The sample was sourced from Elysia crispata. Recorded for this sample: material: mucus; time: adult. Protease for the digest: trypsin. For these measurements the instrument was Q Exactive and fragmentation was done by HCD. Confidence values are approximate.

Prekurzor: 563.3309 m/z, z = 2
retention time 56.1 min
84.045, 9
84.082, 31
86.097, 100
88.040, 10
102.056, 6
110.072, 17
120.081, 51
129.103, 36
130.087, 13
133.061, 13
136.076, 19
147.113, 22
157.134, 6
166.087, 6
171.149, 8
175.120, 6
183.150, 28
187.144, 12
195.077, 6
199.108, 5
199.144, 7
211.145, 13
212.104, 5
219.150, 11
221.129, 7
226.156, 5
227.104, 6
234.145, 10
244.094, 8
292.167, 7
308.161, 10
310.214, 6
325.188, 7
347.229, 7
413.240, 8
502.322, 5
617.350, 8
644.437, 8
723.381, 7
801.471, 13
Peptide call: NPLAIDLLEK, probability 0.99
Mods: none
Monoisotopic mass: 1124.6441 Da
Bonds covered: 5 of 9
Peak assignments: 147.113 y1, 502.322 y4, 617.350 y5, 801.471 y7, 212.104 b2, 325.188 b3, 129.103 y1-H2O, 130.087 y1-NH3, 195.077 b2-NH3, 308.161 b3-NH3, 413.240 internal-LAID, 84.045 imm(E-H2O), 84.082 imm(K-NH3), 86.097 imm(L/I), 88.040 imm(D), 102.056 imm(E)